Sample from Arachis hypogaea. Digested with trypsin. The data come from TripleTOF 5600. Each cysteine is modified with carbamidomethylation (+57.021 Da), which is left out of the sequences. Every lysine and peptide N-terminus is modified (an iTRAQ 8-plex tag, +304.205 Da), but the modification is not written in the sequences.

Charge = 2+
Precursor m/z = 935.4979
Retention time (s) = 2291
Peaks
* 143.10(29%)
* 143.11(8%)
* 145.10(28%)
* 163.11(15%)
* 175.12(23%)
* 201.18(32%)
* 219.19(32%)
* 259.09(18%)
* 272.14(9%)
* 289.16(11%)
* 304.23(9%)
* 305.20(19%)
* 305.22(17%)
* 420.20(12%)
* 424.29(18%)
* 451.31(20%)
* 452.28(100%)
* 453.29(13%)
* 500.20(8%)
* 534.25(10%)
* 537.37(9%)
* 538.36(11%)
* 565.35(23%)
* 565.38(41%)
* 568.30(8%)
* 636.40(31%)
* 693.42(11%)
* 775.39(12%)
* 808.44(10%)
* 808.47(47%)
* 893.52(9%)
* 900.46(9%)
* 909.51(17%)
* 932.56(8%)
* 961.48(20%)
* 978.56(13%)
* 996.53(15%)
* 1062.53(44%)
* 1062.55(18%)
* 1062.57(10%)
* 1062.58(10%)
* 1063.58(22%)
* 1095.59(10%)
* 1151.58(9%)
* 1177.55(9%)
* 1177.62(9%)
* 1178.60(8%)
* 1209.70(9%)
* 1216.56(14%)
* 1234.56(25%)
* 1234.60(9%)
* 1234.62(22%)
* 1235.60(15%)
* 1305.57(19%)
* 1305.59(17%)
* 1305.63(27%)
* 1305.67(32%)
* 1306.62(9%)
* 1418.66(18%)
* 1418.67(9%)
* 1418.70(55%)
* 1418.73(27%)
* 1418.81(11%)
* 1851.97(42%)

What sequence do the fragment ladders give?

A neutral mass of 1868.981 Da follows from the precursor at m/z 935.4979 with charge 2+.

y series | from C-terminus | start H2O + H+ (19.018):
y1 175.12: +156.10 = R
y2 289.16: +114.04 = N
y3 420.20: +131.04 = M
y4 534.25: +114.05 = N
y6 775.39: +241.14 = a gap (could be L/I + Q, in either order)
y 961.48: +186.09 = a gap (could be W, or S + V, in either order)
y 1062.53: +101.05 = T
y 1177.55: +115.02 = D
y 1418.70: +241.15 = a gap (could be L/I + Q, in either order)
Gap from the last y ion to MH+: 451.29 = F with the terminal +304.21

Series: b; read from: N-terminus; start: a proton (1.007):
b1 452.28: +451.27 = F with the terminal +304.21
b2 565.35: +113.07 = L/I
b3 636.40: +71.05 = A
b4 693.42: +57.02 = G
b5 808.44: +115.02 = D
b7 996.53: +188.09 = a gap (could be S + T, in either order)
b8 1095.59: +99.06 = V

The complement of y 961.48 lies 87.01 from b 996.53: S

These steps get as far as FLAGDTSV(241.14 Da)NMNR, leaving the gaps open. L is written for L/I.

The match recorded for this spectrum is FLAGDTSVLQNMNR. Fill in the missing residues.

241.14 = LQ (calculated 241.143)
The peptide's calculated mass is 1868.972 Da.

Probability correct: 99%
Marked peaks: 175.12 (y1) | 272.14 (y2-NH3) | 289.16 (y2) | 420.20 (y3) | 424.29 (a1) | 452.28 (b1) | 534.25 (y4) | 537.37 (a2) | 565.35 (b2) | 636.40 (b3) | 693.42 (b4) | 775.39 (y6) | 808.44 (b5) | 909.51 (b6) | 961.48 (y8) | 996.53 (b7) | 1062.53 (y9) | 1095.59 (b8) | 1177.55 (y10) | 1216.56 (y11-H2O) | 1234.60 (y11) | 1305.63 (y12) | 1418.70 (y13)